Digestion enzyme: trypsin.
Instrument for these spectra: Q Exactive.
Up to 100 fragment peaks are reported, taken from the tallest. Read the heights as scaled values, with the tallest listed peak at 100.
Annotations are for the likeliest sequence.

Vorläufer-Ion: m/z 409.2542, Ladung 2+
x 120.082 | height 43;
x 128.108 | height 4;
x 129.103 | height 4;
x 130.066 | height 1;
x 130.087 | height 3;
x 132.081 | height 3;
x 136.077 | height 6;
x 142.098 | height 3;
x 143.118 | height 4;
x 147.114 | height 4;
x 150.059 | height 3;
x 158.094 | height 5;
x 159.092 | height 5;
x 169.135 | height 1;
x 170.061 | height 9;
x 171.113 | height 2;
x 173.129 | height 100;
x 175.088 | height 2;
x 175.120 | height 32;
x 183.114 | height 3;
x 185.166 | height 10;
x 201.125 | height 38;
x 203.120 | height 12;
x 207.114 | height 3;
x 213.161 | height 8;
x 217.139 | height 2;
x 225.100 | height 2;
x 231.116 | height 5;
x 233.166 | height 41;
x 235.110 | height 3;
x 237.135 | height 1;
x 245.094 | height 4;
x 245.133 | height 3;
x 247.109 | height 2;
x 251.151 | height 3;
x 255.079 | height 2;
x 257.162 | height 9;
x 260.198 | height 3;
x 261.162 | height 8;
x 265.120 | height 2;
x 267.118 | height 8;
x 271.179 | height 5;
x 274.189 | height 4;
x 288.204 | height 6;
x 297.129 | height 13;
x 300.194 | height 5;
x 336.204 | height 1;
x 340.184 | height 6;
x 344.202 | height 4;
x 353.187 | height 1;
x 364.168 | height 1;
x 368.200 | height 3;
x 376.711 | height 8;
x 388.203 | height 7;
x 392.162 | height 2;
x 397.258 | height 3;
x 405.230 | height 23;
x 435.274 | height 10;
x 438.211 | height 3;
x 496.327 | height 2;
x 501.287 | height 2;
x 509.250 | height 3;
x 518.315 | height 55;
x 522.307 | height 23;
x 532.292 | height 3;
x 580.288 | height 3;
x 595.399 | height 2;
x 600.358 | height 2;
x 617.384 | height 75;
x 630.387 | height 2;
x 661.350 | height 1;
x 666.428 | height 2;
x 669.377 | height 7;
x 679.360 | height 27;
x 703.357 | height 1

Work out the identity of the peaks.
* 175.120 = y1 +R
* 274.189 = y2 +V
* 405.230 = y3 +M
* 518.315 = y4 +L
* 617.384 = y5 +V
* 201.125 = b2 +SL
* 300.194 = b3 +V
* 158.094 = y1-NH3
* 257.162 = y2-NH3
* 388.203 = y3-NH3
* 501.287 = y4-NH3
* 251.151 = y4-NH3 2+
* 600.358 = y5-NH3
* 183.114 = b2-H2O
* 173.129 = a2
* 185.166 = int(LV-CO)
* 213.161 = int(LV)
* 217.139 = int(LM-CO)
* 231.116 = int(MV)
* 245.133 = int(LM)
* 344.202 = int(VLM)

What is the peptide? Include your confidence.
SLVLMVR (prob. 0.99)

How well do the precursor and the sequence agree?
Theoretical m/z = 409.2518, thus error = +5.7 ppm.